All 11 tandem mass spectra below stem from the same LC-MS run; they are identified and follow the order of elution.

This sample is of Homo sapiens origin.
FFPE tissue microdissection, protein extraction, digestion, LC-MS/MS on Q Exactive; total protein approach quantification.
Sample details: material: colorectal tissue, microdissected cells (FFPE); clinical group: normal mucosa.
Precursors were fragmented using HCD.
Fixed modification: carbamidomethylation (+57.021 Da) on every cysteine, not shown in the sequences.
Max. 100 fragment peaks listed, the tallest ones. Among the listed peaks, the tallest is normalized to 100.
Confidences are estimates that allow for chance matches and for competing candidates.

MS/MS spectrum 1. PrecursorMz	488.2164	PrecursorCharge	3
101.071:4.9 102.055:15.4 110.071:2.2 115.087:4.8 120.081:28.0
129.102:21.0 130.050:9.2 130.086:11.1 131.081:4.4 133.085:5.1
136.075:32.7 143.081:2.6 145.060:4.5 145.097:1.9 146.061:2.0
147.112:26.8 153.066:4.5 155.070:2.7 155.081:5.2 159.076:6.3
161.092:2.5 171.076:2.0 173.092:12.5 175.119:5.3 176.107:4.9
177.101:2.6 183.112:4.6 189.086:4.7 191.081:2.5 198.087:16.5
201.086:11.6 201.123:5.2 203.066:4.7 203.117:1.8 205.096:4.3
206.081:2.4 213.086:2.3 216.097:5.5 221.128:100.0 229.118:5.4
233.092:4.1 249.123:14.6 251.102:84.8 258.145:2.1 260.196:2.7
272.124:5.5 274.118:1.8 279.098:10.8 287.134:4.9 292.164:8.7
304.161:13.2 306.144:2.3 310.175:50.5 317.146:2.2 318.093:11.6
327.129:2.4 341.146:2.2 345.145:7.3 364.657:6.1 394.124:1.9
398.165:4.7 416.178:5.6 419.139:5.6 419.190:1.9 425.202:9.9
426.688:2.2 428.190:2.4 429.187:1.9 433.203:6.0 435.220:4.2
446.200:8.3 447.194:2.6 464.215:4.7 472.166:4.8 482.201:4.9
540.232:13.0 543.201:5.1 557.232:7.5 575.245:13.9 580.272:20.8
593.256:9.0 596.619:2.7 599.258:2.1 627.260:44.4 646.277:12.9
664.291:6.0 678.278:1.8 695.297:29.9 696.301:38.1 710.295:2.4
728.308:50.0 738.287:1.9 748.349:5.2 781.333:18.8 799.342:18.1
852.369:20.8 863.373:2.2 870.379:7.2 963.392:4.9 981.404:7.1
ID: TFGSAEAATSDDYK
Assignment confidence: confident, 99%
Matched peaks: 102.055 immonium E; 115.087 internal AA-CO; 120.081 immonium F; 129.102 y_1-H2O; 130.086 y_1-NH3; 131.081 internal SA-CO; 136.075 immonium Y; 143.081 internal AA; 145.060 internal GS; 145.097 internal AT-CO; 147.112 y_1; 155.081 internal AT-H2O; 159.076 internal SA; 161.092 internal TS-CO; 171.076 internal TS-H2O; 173.092 internal AT; 177.101 internal FG-CO; 189.086 internal TS; 198.087 internal GSA-H2O; 201.086 internal AE; 203.066 internal SD; 205.096 internal FG; 216.097 internal GSA; 221.128 a_2; 249.123 b_2; 251.102 internal DY-CO; 272.124 internal AEA; 279.098 internal DY; 292.164 y_2-H2O; 306.144 b_3; 310.175 y_2; 318.093 internal SDD; 364.657 y_6²⁺; 394.124 internal DDY; 419.139 internal TSDD; 425.202 y_3; 426.688 y_8-H2O²⁺; 446.200 b_5-H2O; 464.215 b_5; 540.232 y_4; 575.245 b_6-H2O; 593.256 b_6; 627.260 y_5; 646.277 b_7-H2O; 664.291 b_7; 710.295 y_6-H2O; 728.308 y_6; 781.333 y_7-H2O; 799.342 y_7; 852.369 y_8-H2O; 870.379 y_8

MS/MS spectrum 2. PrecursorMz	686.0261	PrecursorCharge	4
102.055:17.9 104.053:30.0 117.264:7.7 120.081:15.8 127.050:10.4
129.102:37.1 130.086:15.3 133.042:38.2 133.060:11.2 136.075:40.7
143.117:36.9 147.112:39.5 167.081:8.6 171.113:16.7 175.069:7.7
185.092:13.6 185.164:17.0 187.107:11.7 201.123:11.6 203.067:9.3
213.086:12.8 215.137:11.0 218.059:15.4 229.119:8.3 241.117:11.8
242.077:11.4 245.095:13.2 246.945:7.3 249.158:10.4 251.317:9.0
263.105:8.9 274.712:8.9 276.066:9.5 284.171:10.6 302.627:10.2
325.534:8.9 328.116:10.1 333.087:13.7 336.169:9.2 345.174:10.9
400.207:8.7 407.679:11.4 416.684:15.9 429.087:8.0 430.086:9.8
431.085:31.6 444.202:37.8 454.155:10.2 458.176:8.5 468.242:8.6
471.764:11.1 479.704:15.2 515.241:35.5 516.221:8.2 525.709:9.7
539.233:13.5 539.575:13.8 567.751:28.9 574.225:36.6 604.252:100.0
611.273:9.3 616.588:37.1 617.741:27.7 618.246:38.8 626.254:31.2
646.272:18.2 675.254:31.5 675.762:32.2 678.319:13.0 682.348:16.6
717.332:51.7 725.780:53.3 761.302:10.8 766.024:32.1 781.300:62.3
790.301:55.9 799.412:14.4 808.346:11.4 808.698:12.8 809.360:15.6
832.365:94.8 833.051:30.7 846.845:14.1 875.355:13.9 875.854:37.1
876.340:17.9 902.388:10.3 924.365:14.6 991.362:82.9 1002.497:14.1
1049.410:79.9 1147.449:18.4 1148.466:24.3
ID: CRGTELDCGIETDSGVDDDMACHK
Assignment confidence: confident, 99%
From protein: Caspase-3 (CASP3, P42574)
Organism: Homo sapiens
Matched peaks: 102.055 immonium E; 104.053 immonium M; 129.102 y_1-H2O; 130.086 y_1-NH3; 133.042 a_1; 143.117 internal GI-CO; 147.112 y_1; 171.113 internal GI; 175.069 internal DS-CO; 201.123 internal LD-CO; 203.067 internal DS; 218.059 internal CG; 229.119 internal LD; 276.066 internal DC; 284.171 y_2; 302.627 b_5²⁺; 333.087 internal DCG; 407.679 b_7-H2O²⁺; 416.684 b_7²⁺; 444.202 y_3; 458.176 b_4-NH3; 515.241 y_4; 574.225 y_10²⁺; 604.252 b_5; 617.741 y_11²⁺; 618.246 y_11²⁺ M+1; 646.272 y_5; 675.254 y_12²⁺; 675.762 y_12²⁺ M+1; 717.332 b_6; 725.780 y_13²⁺; 761.302 y_6; 781.300 y_14-H2O²⁺; 790.301 y_14²⁺; 832.365 b_7; 846.845 y_15²⁺; 875.355 y_16²⁺; 876.340 y_7; 924.365 b_17-H2O²⁺; 991.362 y_8; 1049.410 b_9; 1147.449 y_10

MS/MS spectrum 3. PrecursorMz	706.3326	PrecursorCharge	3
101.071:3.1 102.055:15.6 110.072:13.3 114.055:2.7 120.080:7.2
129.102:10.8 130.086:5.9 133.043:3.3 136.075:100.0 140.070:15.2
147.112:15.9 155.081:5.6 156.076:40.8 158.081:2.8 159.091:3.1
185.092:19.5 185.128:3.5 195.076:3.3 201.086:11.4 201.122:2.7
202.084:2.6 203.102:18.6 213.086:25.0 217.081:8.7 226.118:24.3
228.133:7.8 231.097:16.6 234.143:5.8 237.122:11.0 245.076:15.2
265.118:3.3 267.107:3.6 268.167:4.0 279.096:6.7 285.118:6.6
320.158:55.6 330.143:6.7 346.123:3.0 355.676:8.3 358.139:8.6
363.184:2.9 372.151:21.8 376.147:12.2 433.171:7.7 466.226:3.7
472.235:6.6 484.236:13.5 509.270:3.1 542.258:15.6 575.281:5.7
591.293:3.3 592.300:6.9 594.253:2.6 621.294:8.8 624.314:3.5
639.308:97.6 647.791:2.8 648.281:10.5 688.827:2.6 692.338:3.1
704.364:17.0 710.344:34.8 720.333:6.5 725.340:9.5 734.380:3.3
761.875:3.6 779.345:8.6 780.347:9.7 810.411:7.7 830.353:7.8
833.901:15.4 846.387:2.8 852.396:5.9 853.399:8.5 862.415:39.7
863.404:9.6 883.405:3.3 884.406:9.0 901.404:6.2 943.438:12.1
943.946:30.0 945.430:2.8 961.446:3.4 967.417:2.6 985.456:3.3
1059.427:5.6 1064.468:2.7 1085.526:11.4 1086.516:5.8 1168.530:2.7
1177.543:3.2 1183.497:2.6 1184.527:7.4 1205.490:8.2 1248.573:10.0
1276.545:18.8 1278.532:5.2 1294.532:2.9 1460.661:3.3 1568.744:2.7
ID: ETYGGSDLREDAIAPGISEH
Assignment confidence: confident, 99%
From protein: V-set and immunoglobulin domain-containing protein 2 (VSIG2, Q96IQ7)
Organism: Homo sapiens
Matched peaks: 102.055 a_1; 110.072 immonium H; 136.075 immonium Y; 155.081 internal PG; 156.076 y_1; 185.128 internal AI; 201.122 internal IS; 203.102 a_2; 213.086 b_2-H2O; 217.081 internal SE; 226.118 internal APG; 231.097 b_2; 237.122 internal TY-CO; 245.076 internal ED; 265.118 internal TY; 267.107 y_2-H2O; 268.167 internal PGI; 285.118 y_2; 320.158 y_6²⁺; 355.676 y_7²⁺; 372.151 y_3; 376.147 b_3-H2O; 433.171 b_4-H2O; 484.236 internal PGISE; 542.258 y_5; 575.281 y_17³⁺; 621.294 y_6-H2O; 639.308 y_6; 692.338 y_7-H2O; 704.364 y_13²⁺; 710.344 y_7; 761.875 y_14²⁺; 833.901 y_16²⁺; 862.415 y_17²⁺; 943.946 y_18²⁺; 985.456 y_19-H2O²⁺; 1276.545 b_12-H2O; 1460.661 b_14-H2O

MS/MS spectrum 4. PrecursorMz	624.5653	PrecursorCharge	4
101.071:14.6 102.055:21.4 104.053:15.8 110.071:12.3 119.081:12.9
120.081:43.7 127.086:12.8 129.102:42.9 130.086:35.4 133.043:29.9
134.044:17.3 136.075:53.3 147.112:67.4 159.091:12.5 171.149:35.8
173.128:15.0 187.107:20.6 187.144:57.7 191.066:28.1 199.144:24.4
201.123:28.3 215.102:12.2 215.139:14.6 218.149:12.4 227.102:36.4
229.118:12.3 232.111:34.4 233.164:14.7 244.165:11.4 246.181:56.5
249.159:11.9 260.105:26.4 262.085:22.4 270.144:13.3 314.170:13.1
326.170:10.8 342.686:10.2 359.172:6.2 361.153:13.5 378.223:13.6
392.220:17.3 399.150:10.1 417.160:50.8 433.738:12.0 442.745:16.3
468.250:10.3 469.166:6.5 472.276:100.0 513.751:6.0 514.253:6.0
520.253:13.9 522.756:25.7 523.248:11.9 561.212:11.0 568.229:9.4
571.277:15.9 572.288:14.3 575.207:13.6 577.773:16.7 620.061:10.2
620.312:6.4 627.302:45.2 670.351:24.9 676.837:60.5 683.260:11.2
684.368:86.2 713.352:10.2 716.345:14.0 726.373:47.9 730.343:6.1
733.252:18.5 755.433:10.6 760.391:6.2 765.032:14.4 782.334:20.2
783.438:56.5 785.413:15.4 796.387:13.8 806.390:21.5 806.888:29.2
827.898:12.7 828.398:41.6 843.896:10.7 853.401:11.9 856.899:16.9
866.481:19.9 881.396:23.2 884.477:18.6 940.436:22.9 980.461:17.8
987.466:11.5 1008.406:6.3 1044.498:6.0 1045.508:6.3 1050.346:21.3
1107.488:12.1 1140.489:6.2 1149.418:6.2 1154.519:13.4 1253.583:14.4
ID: ISRTPEVTCVVVDVSHEDPEVK
Assignment confidence: confident, 99%
Matched peaks: 102.055 immonium E; 110.071 immonium H; 129.102 y_1-H2O; 130.086 y_1-NH3; 133.043 immonium C(cam); 147.112 y_1; 171.149 internal VV-CO; 173.128 a_2; 187.107 internal VS; 199.144 internal VV; 201.123 b_2; 215.102 internal VD; 227.102 internal PE; 229.118 internal EV; 232.111 internal CV-CO; 246.181 y_2; 260.105 internal CV; 262.085 internal TC; 314.170 internal VVD; 326.170 internal PEV; 342.686 b_6²⁺; 359.172 internal CVV; 361.153 internal VTC; 392.220 b_7²⁺; 433.738 b_8-H2O²⁺; 442.745 b_8²⁺; 469.166 internal SHED; 472.276 y_4; 513.751 b_9-H2O²⁺; 514.253 b_9-NH3²⁺; 520.253 y_9²⁺; 522.756 b_9²⁺; 572.288 b_10²⁺; 577.773 y_10²⁺; 620.061 parent-H2O⁴⁺; 620.312 parent-NH3⁴⁺; 627.302 y_11²⁺; 676.837 y_12²⁺; 684.368 b_6; 716.345 y_6; 726.373 y_13²⁺; 783.438 b_7; 806.390 y_14²⁺; 806.888 y_14²⁺ M+1; 853.401 y_7; 856.899 y_15²⁺; 866.481 b_8-H2O; 884.477 b_8; 940.436 y_8; 1044.498 b_9; 1045.508 b_9 M+1; 1154.519 y_10; 1253.583 y_11

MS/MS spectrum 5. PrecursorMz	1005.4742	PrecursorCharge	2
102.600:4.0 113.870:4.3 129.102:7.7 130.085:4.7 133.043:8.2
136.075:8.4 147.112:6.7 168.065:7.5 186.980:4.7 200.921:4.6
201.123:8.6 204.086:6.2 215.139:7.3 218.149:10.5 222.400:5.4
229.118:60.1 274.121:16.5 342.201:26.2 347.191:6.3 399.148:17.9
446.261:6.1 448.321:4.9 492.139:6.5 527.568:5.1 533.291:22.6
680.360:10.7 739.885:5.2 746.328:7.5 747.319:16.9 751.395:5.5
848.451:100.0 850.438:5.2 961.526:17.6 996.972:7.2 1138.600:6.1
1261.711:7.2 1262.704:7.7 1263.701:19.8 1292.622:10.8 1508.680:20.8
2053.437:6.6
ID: VELCSEDDTLPAFSVEAK
Assignment confidence: confident, 99%
From protein: IgGFc-binding protein (FCGBP, Q9Y6R7)
Organism: Homo sapiens
Matched peaks: 129.102 y_1-H2O; 130.085 y_1-NH3; 133.043 immonium C(cam); 147.112 y_1; 201.123 a_2; 215.139 internal TL; 218.149 y_2; 229.118 b_2; 274.121 internal LC; 342.201 b_3; 347.191 y_3; 446.261 y_4; 492.139 internal CSED; 533.291 y_5; 680.360 y_6; 751.395 y_7; 848.451 y_8; 961.526 y_9; 1292.622 y_12

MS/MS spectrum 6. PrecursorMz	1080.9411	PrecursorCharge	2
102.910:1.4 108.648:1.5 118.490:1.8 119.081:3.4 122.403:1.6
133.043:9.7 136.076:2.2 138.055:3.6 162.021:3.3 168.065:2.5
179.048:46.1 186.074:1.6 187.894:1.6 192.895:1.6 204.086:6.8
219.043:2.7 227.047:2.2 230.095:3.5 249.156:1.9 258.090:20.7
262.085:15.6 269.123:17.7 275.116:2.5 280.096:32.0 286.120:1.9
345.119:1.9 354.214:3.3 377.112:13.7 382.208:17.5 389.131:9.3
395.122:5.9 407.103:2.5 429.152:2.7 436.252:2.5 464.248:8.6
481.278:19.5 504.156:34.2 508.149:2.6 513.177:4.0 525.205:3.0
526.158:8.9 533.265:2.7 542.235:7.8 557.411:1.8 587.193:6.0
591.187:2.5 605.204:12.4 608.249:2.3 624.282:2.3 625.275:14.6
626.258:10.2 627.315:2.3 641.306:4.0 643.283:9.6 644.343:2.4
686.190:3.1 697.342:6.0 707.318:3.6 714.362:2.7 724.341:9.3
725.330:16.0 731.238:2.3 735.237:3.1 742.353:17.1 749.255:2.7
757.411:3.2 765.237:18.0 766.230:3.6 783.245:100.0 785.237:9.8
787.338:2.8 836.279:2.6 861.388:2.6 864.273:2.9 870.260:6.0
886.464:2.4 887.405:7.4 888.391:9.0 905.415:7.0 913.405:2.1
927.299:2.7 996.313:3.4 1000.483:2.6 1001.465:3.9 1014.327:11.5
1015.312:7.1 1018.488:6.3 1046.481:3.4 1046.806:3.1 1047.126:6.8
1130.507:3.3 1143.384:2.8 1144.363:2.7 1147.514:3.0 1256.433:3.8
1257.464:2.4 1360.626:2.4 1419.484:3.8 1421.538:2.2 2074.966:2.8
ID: TCPGNLVYLESGSPCMDTC
Assignment confidence: confident, 99%
From protein: Mucin-2 (MUC2, Q02817)
Organism: Homo sapiens
Matched peaks: 133.043 immonium C(cam); 136.076 immonium Y; 179.048 y_1; 230.095 internal CP-CO; 258.090 internal CP; 262.085 b_2; 269.123 internal PGN; 280.096 y_2; 345.119 internal SPC; 377.112 y_3-H2O; 382.208 internal PGNL; 389.131 internal PCM; 395.122 y_3; 407.103 internal CMD; 429.152 internal CPGN; 481.278 internal PGNLV; 504.156 internal PCMD; 508.149 y_4-H2O; 513.177 b_5-NH3; 526.158 y_4; 605.204 internal PCMDT; 625.275 b_6-H2O; 626.258 b_6-NH3; 643.283 b_6; 686.190 y_5; 714.362 a_7; 724.341 b_7-H2O; 725.330 b_7-NH3; 742.353 b_7; 765.237 y_6-H2O; 783.245 y_6; 887.405 b_8-H2O; 888.391 b_8-NH3; 905.415 b_8; 927.299 y_8; 996.313 y_9-H2O; 1000.483 b_9-H2O; 1001.465 b_9-NH3; 1014.327 y_9; 1018.488 b_9; 1130.507 b_10-NH3; 1143.384 y_10; 1360.626 b_13-H2O

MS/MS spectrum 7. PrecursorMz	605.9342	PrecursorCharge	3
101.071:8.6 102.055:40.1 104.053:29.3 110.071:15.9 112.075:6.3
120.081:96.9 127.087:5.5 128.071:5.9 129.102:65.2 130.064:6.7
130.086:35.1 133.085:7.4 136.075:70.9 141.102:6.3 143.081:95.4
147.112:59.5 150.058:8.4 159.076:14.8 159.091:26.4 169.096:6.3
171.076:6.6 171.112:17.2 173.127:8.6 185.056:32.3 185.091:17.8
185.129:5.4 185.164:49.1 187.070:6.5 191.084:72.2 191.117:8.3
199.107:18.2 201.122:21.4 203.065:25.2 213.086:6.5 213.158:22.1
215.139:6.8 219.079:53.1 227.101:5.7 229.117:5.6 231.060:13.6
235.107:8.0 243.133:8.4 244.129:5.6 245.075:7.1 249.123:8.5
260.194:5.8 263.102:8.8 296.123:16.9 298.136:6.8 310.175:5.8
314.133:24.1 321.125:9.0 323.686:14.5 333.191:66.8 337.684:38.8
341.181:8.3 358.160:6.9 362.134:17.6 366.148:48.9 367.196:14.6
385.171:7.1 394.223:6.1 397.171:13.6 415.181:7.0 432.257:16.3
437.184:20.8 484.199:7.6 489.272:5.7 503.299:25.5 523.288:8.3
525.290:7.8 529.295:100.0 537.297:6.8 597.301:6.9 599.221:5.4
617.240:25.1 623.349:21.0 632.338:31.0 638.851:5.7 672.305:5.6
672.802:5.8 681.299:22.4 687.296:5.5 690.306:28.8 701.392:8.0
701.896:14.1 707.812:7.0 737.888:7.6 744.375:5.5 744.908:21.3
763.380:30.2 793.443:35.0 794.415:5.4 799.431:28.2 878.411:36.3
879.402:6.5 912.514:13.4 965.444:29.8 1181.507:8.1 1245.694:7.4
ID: SMFAPTDTSDMEAVWK
Assignment confidence: confident, 99%
From protein: Vesicle-associated membrane protein-associated protein B/C (VAPB, O95292)
Organism: Homo sapiens
Matched peaks: 102.055 immonium E; 104.053 immonium M; 120.081 immonium F; 129.102 y_1-H2O; 130.086 y_1-NH3; 147.112 y_1; 159.091 immonium W; 191.084 a_2; 219.079 b_2; 296.123 internal PTD-H2O; 314.133 internal PTD; 333.191 y_2; 366.148 b_3; 385.171 internal APTD; 415.181 internal PTDT; 432.257 y_3; 437.184 b_4; 503.299 y_4; 617.240 internal PTDTSD; 632.338 y_5; 681.299 y_12-H2O²⁺; 690.306 y_12²⁺; 763.380 y_6; 878.411 y_7; 965.444 y_8; 1181.507 y_10

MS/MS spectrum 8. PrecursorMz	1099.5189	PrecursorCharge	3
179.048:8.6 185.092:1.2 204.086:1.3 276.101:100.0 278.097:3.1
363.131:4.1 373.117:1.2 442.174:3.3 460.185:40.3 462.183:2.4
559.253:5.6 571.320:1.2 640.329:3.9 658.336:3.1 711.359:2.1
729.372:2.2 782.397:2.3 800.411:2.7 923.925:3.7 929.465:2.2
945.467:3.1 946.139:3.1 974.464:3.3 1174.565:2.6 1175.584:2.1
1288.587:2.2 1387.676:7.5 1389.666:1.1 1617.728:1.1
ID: LASGETVAAFCLTEPSSGSDAASIRTSAVPSPC
Assignment confidence: probable, 90%
From protein: Very long-chain specific acyl-CoA dehydrogenase, mitochondrial (ACADVL, P49748)
Organism: Homo sapiens
Matched peaks: 179.048 y_1; 185.092 internal PS; 276.101 y_2; 363.131 y_3; 442.174 y_4-H2O; 460.185 y_4; 559.253 y_5; 640.329 b_7-H2O; 658.336 b_7; 711.359 b_8-H2O; 729.372 b_8; 782.397 b_9-H2O; 800.411 b_9; 923.925 y_19²⁺; 929.465 b_10-H2O; 974.464 y_9; 1174.565 y_11

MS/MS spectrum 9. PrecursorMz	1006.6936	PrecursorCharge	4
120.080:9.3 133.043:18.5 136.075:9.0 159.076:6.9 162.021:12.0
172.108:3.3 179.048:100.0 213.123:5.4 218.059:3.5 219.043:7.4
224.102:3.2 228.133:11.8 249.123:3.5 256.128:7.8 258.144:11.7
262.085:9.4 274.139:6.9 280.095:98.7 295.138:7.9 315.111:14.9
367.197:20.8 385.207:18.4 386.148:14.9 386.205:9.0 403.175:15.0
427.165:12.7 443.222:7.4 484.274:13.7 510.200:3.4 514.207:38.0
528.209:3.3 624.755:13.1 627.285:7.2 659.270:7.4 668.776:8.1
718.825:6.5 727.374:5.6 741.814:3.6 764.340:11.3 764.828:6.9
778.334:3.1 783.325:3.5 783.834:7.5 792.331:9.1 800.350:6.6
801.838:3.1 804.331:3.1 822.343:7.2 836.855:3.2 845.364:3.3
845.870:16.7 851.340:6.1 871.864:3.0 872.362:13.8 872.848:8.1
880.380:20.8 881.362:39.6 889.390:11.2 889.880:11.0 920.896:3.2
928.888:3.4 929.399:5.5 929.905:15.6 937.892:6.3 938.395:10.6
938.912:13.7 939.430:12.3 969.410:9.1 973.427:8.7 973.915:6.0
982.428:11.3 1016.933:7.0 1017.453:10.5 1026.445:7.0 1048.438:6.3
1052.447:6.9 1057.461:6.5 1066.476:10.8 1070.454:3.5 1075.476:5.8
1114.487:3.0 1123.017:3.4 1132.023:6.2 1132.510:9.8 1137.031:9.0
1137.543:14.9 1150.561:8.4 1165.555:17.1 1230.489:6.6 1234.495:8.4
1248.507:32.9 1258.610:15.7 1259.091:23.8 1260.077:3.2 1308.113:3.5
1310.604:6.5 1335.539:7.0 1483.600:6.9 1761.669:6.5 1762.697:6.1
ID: SAVQGPPERDLCGCYSVSSVLPGCAQPWNHGETFTC
Assignment confidence: confident, 99%
From protein: Immunoglobulin heavy constant alpha 2 (IGHA2, P01877)
Organism: Homo sapiens
Matched peaks: 120.080 immonium F; 133.043 immonium C(cam); 136.075 immonium Y; 159.076 b_2; 179.048 y_1; 218.059 internal CG; 228.133 internal VQ; 249.123 internal TF; 256.128 internal SVS-H2O; 258.144 b_3; 262.085 y_2-H2O; 274.139 internal SVS; 280.095 y_2; 315.111 internal PGC; 386.148 internal PGCA; 386.205 b_4; 427.165 y_3; 443.222 b_5; 510.200 y_4-H2O; 514.207 internal PGCAQ; 528.209 y_4; 624.755 y_10²⁺; 764.340 b_14²⁺; 804.331 y_13²⁺; 836.855 b_15-H2O²⁺; 845.870 b_15²⁺; 851.340 y_7; 872.362 y_15-H2O²⁺; 872.848 y_15-NH3²⁺; 880.380 b_16-H2O²⁺; 881.362 y_15²⁺; 889.390 b_16²⁺; 928.888 y_16-H2O²⁺; 929.399 y_16-NH3²⁺; 929.905 b_17-H2O²⁺; 937.892 y_16²⁺; 938.395 y_16²⁺ M+1; 938.912 b_17²⁺; 973.427 b_18-H2O²⁺; 973.915 b_18-NH3²⁺; 982.428 b_18²⁺; 1016.933 b_19-H2O²⁺; 1017.453 b_19-NH3²⁺; 1066.476 b_20-H2O²⁺; 1075.476 b_20²⁺; 1123.017 b_21-H2O²⁺; 1132.023 b_21²⁺; 1230.489 y_10-H2O; 1248.507 y_10; 1310.604 b_12

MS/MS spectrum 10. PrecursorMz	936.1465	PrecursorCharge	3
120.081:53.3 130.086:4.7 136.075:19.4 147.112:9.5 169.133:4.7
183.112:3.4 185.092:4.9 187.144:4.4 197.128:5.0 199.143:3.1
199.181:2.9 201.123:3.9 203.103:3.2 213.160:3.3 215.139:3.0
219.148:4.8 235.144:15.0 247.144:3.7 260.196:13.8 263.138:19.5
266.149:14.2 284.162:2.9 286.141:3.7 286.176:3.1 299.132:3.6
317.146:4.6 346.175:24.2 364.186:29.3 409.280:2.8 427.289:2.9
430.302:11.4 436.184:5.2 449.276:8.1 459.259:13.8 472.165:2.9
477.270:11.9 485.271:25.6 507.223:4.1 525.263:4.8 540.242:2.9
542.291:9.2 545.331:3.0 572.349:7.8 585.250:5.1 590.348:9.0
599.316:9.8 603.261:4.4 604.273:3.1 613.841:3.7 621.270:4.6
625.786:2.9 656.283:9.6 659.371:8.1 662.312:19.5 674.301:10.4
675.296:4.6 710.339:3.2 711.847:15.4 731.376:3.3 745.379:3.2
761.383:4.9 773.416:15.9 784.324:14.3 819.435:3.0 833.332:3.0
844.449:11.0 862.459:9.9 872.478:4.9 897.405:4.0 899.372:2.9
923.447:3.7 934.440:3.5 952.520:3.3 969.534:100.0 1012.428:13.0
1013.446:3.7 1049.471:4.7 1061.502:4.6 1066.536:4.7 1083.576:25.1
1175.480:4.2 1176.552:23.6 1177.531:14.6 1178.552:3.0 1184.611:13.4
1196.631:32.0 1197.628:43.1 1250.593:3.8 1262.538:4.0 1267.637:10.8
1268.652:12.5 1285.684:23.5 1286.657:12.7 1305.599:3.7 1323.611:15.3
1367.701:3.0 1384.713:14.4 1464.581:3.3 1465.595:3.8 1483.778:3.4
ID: VYTILNDDGGQFVVTTNPVNNDGILK
Assignment confidence: confident, 99%
From protein: Cadherin-1 (CDH1, P12830)
Organism: Homo sapiens
Matched peaks: 120.081 immonium F; 130.086 y_1-NH3; 136.075 immonium Y; 147.112 y_1; 169.133 internal PV-CO; 183.112 internal VT-H2O; 185.092 internal TT-H2O; 187.144 y_3²⁺; 197.128 internal PV; 199.143 internal VV; 201.123 internal VT; 203.103 internal TT; 215.139 internal TI; 219.148 internal FV-CO; 235.144 a_2; 247.144 internal FV; 260.196 y_2; 263.138 b_2; 286.141 internal DGI; 299.132 internal TTN-H2O; 317.146 internal TTN; 346.175 b_3-H2O; 364.186 b_3; 430.302 y_4; 449.276 a_4; 459.259 b_4-H2O; 477.270 b_4; 485.271 y_9²⁺; 540.242 internal PVNND; 542.291 y_10²⁺; 545.331 y_5; 572.349 b_5-H2O; 590.348 b_5; 659.371 y_6; 773.416 y_7; 872.478 y_8; 934.440 b_8; 969.534 y_9; 1083.576 y_10; 1176.552 b_11; 1268.652 y_12-NH3; 1285.684 y_12; 1305.599 b_12-H2O; 1323.611 b_12; 1367.701 y_13-NH3

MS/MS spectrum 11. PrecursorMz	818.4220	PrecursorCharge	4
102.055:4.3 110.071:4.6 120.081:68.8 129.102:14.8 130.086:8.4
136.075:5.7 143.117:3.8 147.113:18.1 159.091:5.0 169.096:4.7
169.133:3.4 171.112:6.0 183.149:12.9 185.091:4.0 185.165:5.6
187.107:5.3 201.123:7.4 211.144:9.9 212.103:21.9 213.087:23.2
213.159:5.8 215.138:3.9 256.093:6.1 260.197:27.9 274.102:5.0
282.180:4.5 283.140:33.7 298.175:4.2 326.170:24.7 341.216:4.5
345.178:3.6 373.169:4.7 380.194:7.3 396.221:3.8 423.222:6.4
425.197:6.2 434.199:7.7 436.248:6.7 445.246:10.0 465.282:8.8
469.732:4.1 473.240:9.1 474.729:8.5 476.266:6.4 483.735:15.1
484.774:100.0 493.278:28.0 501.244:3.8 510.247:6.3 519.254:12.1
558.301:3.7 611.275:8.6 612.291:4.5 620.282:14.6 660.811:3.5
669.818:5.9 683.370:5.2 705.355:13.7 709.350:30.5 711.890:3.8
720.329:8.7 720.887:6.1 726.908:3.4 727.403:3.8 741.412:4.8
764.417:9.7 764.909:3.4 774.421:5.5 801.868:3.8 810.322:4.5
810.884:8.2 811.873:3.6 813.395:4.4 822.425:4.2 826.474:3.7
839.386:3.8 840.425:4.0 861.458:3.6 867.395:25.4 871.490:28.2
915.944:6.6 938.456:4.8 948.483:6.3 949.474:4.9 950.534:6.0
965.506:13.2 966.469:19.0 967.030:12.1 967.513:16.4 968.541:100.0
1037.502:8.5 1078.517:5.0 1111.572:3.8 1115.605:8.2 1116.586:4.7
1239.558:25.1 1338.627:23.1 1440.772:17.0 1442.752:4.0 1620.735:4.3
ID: SRTSSGGSFVASDVPNAPIPDLFPPGQITDLK
Assignment confidence: confident, 99%
From protein: Calcium-activated chloride channel regulator 1 (CLCA1, A8K7I4)
Organism: Homo sapiens
Matched peaks: 120.081 immonium F; 129.102 y_1-H2O; 130.086 y_1-NH3; 143.117 internal VA-CO; 147.113 y_1; 169.096 internal AP; 171.112 internal VA; 183.149 internal PI-CO; 185.091 internal PD-CO; 211.144 internal PI; 212.103 internal PN; 213.087 internal PD; 215.138 internal IT; 256.093 internal ASD-H2O; 260.197 y_2; 274.102 internal ASD; 282.180 internal API; 283.140 internal PNA; 326.170 internal IPD; 373.169 internal VASD; 380.194 internal PNAP; 396.221 internal NAPI; 423.222 internal PIPD; 425.197 b_9-H2O²⁺; 434.199 b_9²⁺; 436.248 y_8²⁺; 473.240 internal PDLF; 474.729 b_10-H2O²⁺; 476.266 y_4; 483.735 b_10²⁺; 484.774 y_9²⁺; 493.278 internal PNAPI; 501.244 b_5-H2O; 510.247 b_11-H2O²⁺; 519.254 b_5; 558.301 y_10²⁺; 611.275 b_13-H2O²⁺; 620.282 b_13²⁺; 660.811 b_14-H2O²⁺; 669.818 b_14²⁺; 709.350 b_15-H2O²⁺; 711.890 y_13-H2O²⁺; 720.329 b_8; 720.887 y_13²⁺; 801.868 b_17-H2O²⁺; 810.884 b_17²⁺; 867.395 b_9; 871.490 y_8; 915.944 b_19²⁺; 950.534 y_9-H2O; 966.469 b_10; 967.030 y_18²⁺; 968.541 y_9; 1037.502 b_11; 1078.517 b_22²⁺; 1115.605 y_10; 1239.558 b_13; 1338.627 b_14; 1440.772 y_13